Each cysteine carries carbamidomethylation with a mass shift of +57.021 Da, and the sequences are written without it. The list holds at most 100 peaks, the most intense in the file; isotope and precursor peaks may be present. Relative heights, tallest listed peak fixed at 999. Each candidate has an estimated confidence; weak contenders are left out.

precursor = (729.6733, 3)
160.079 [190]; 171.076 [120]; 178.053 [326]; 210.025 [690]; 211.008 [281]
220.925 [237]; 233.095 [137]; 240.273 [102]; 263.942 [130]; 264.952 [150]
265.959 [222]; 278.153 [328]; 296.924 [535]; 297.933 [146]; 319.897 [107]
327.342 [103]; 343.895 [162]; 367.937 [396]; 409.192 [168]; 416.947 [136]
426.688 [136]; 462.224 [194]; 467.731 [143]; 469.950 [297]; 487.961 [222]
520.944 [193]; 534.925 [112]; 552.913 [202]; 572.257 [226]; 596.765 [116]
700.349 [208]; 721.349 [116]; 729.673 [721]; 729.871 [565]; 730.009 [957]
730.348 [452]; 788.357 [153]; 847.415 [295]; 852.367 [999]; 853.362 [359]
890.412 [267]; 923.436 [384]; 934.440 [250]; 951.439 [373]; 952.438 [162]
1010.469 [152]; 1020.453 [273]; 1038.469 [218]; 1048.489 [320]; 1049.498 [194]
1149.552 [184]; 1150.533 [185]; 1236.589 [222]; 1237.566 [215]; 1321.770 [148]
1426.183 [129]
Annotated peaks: 278.153 y2+ +MK | 409.192 y3+ +M | 572.257 y4+ +Y | 700.349 y5+ +K | 847.415 y6+ +F | 934.440 y7+ +S | 467.731 y7++ | 1048.489 y8+ +N | 1149.552 y9+ +T | 1236.589 y10+ +S | 233.095 b2+ +MT | 852.367 b7+ | 426.688 b7++ | 951.439 b8+ +V | 1038.469 b9+ +S | 1020.453 b9-H2O+ | 923.436 a8+ | 1010.469 a9+ | 729.673 precursor+++ | 730.009 precursor+++ iso1 | 730.348 precursor+++ iso2 | 853.362 b7+ iso1 | 952.438 b8+ iso1 | 1049.498 y8+ iso1
Call: MTYREGNVSTNSFKYMMK
Estimated confidence: very strong
PTMs: none; Calculated mass: 2185.9959 Da; Precursor error: +1.0 ppm; Cleavages seen: 11 of 17; Neutral mass: 2185.998 Da; Order not fixed by the main ion series: M1-T2, Y3-N7, M17-K18

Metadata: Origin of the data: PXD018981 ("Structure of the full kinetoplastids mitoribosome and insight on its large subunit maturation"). Species in the dataset: Leishmania tarentolae and Trypanosoma cruzi cruzi. Digestion: trypsin. Instrument: Q Exactive.